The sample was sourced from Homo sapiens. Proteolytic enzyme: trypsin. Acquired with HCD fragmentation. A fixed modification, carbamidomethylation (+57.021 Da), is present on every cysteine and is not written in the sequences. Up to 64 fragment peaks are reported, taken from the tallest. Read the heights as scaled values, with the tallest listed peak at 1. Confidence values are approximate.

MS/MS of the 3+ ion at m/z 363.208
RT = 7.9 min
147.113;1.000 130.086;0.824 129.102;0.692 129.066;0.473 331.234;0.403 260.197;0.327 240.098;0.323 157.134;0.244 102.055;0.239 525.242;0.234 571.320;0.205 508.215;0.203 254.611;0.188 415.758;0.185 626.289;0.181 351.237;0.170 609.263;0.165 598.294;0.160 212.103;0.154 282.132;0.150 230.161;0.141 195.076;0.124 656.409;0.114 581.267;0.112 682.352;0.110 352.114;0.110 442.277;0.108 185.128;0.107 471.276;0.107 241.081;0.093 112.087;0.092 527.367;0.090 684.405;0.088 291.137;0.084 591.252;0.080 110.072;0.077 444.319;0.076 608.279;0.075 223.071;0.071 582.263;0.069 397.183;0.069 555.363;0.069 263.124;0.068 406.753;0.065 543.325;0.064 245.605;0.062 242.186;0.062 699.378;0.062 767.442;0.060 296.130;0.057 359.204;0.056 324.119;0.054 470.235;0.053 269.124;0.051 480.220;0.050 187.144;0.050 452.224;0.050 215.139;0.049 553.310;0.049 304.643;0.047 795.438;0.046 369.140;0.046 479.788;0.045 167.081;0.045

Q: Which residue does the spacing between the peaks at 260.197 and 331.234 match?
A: Delta = 71.037; match: alanine (A) (residue mass 71.037).

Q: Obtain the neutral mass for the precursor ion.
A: Using (m/z − 1.00728) × 3, the mass is 1086.602 Da.

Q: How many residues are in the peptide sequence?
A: It has 9 residues.

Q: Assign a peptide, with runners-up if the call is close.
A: EQERTLALK
How sure: high

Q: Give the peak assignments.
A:
147.113	y1
130.086	y1-NH3
129.102	y1-H2O
331.234	y3
260.197	y2
240.098	b2-H2O
157.134	LA-CO internal
102.055	a1
525.242	b4-H2O
415.758	y7(2+)
626.289	b5-H2O
351.237	y6(2+)
442.277	RTLA internal
185.128	LA internal
471.276	y8-NH3(2+)
241.081	b2-NH3
112.087	Imm-R-NH3
444.319	y4
263.124	b4-H2O(2+)
406.753	y7-H2O(2+)
242.186	y2-H2O
187.144	TL-CO internal
215.139	TL internal
369.140	b3-H2O
479.788	y8(2+)

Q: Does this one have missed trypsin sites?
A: It contains 1, located after R4.

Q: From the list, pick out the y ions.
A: y1, y2, y3, y4, y6, y7 and y8.